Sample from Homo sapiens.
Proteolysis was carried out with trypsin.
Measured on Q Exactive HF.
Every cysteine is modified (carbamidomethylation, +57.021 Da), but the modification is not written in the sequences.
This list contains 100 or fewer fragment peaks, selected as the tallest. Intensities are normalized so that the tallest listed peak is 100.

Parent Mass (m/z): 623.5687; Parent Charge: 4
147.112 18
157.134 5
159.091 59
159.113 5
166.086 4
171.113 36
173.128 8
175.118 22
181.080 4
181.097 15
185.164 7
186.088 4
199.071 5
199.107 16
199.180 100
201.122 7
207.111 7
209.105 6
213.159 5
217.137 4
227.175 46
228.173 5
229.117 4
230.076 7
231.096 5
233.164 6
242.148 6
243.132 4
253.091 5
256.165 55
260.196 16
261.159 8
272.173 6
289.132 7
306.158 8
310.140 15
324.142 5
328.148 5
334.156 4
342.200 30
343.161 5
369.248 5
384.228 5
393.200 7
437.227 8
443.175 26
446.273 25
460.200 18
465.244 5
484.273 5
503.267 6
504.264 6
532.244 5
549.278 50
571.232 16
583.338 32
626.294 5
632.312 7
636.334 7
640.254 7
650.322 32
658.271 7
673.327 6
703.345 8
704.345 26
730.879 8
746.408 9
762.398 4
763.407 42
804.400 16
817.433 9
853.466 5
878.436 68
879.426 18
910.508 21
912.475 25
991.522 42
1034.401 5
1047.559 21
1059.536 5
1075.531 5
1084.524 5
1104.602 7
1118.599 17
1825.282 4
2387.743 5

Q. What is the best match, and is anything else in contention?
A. LLPTEDQSFNDLAHDVIHWIK
Conf.: near certain
Also possible: -

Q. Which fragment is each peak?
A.
y1 147.112
immonium W 159.091
a2 199.180
b2 227.175
y2 260.196
internal PTE-H2O 310.140
internal PTE 328.148
internal NDL 343.161
internal IHW 437.227
internal PTED 443.175
y3 446.273
internal HDVI 465.244
internal PTEDQ 571.232
y4 583.338
y12++ 730.879
y13++ 804.400
y7 910.508
y8 1047.559
y18-H2O++ 1075.531
y18++ 1084.524
y9 1118.599

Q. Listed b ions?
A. b2.

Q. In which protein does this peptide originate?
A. Nesprin-2 (SYNE2, Q8WXH0), residues 2038 to 2058.

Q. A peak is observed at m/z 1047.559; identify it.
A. That peak, m/z 1047.559, is y8: the last 8 residues (HDVIHWIK), charge 1+.